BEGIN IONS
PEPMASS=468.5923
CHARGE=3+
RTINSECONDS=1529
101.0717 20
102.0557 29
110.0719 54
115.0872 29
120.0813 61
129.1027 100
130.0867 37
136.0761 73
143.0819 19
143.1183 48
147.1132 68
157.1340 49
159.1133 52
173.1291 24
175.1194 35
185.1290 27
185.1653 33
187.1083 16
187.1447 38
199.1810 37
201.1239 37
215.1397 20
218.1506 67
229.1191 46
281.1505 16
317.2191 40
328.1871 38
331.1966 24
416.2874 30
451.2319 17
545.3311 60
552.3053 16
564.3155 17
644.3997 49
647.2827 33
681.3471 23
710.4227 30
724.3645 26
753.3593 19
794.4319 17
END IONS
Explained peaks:
147.1132: y1 +K
218.1506: y2 +A
317.2191: y3 +V
159.1133: y3++
416.2874: y4 +V
545.3311: y5 +E
644.3997: y6 +V
647.2827: b5
129.1027: y1-H2O
130.0867: y1-NH3
201.1239: y2-NH3
328.1871: VEV internal
101.0717: imm(Q)
102.0557: imm(E)
Possible identities:
  M(+15.99)NKQELVEVVAK (confidence 99%)
Modified residues: oxidation on M1
Formula: C60H106N16O20S
Precursor mass error: +4.3 ppm
Matched intensity: 45%
Bonds covered: 7 of 11
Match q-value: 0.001
Order not shown by the fragments: M1-E5

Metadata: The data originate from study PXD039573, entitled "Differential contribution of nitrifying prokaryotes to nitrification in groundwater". Sample conditions: material: groundwater filter biomass (0.2 µm); setting: karstic carbonate rock aquifer groundwater; extract: phenol-chloroform protein extract, in-gel tryptic digest. The protease used was trypsin. Note that the data were acquired on Q Exactive HF with HCD fragmentation.